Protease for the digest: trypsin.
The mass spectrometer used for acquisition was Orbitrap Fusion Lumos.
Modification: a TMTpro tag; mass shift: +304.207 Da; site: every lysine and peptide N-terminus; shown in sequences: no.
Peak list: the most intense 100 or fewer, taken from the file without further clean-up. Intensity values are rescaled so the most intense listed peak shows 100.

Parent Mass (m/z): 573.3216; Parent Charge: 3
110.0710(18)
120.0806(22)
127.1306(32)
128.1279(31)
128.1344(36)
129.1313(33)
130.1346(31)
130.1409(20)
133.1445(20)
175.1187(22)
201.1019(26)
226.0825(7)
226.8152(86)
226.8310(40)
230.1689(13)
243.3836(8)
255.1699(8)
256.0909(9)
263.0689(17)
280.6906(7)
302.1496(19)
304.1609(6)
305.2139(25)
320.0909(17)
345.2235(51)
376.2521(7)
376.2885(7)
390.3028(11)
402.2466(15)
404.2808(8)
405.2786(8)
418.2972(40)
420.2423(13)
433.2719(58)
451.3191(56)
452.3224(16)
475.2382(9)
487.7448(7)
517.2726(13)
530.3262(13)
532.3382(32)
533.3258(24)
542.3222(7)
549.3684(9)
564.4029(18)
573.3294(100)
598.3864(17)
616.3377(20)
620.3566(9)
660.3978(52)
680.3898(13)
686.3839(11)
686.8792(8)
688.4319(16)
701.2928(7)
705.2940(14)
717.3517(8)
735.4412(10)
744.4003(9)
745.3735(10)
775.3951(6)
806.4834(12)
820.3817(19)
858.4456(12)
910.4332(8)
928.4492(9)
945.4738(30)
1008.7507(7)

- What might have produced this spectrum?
  LNQLSNQVDNLR (confident)

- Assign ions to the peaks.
  reporter ion: 127.1306
reporter ion: 128.1279
reporter ion: 128.1344
reporter ion: 129.1313
reporter ion: 130.1346
reporter ion: 130.1409
reporter ion: 133.1445
y1+: 175.1187
cleaved tag: 305.2139
a1+: 390.3028
y3+: 402.2466
b1+: 418.2972
y4+: 517.2726
b2+: 532.3382
y5+: 616.3377
b3+: 660.3978
y6+: 744.4003
y7+: 858.4456
y8-NH3+: 928.4492
y8+: 945.4738

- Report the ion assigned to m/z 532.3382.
  The peak at m/z 532.3382 is b2+: the first 2 residues (LN), charge 1+.

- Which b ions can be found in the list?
  b1, b2 and b3.

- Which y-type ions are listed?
  y1, y3, y4, y5, y6, y7 and y8.

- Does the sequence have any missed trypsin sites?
  The peptide contains none.